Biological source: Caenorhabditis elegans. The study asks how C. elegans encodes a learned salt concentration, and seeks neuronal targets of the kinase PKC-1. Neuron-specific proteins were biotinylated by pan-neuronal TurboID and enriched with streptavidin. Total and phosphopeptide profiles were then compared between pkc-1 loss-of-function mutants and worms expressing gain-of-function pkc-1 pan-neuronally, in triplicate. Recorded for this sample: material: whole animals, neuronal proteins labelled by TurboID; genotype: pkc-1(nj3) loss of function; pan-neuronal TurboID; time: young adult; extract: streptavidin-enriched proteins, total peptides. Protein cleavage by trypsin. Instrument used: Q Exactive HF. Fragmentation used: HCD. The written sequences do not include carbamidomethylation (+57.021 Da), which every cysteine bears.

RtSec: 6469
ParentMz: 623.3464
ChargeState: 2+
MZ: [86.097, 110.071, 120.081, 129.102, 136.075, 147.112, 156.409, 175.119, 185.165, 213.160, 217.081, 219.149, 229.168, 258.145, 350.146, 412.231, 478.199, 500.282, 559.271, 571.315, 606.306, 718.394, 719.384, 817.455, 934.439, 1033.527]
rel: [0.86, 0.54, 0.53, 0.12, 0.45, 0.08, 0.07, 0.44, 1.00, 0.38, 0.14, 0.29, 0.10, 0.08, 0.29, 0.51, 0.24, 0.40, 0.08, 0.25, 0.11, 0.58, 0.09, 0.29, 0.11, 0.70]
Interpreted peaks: 185.17 a2; 86.10 immonium L/I; 1033.53 y9; 718.39 y6; 120.08 immonium F; 175.12 y1; 500.28 y4; 213.16 b2; 817.46 y7; 571.32 y5; 217.08 internal SE
Assignment: LVSEVFAPLDR
Confidence: confident, 99%
PTMs: none; Formula: C57H92N14O17; Mass error: +1.4 ppm; Cleavages seen: 6 of 10; Protein: AO13 ankyrin (unc-44, Q17343); Protein's organism: Caenorhabditis elegans; Measured neutral mass: 1244.678 Da